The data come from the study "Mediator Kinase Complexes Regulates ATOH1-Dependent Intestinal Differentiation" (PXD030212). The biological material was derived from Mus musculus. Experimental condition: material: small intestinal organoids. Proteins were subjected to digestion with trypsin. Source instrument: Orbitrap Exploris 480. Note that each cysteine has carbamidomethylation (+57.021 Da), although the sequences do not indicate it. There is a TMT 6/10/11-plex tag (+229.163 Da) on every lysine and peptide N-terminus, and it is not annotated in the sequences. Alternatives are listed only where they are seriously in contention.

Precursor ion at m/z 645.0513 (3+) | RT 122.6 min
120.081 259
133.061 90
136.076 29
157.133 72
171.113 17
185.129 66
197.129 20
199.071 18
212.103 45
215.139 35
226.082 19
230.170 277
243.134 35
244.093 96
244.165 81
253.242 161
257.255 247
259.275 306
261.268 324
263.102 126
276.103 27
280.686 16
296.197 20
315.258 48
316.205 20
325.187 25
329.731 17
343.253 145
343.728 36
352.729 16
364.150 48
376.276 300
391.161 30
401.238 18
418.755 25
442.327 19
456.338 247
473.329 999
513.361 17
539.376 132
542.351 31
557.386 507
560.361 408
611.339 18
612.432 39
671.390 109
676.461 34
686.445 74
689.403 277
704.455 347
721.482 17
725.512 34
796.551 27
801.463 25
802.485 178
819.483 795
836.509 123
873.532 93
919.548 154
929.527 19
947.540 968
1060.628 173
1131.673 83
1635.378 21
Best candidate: ILTFDQLALESPK (prob. 99%)
Mods: only the fixed ones
Chemical formula: C84[13C]8H151N17[15N]2O25
Explained intensity: 78%
Bonds covered: 12 of 12
From protein: Large ribosomal subunit protein eL18 (Rpl18, P35980)
Order not fixed by the main ion series: none
Fragment annotation:
mz,ion
473.329,y2
947.540,b6
819.483,b5
557.386,b3
560.361,y3
704.455,b4
376.276,y1
230.170,intact tag
689.403,y4
120.081,imm(F)
456.338,b2
802.485,y5
1060.628,b7
919.548,a6
343.253,b1
539.376,b3-H2O
263.102,internal FD
671.390,y4-H2O
244.093,internal DQ
873.532,y6
686.445,b4-H2O
157.133,internal LA-CO
185.129,internal LA
364.150,internal TFD
315.258,a1
215.139,internal LT
243.134,internal LE
676.461,a4
542.351,y3-H2O
391.161,internal FDQ
197.129,internal LT-H2O
929.527,b6-H2O
280.686,y3^2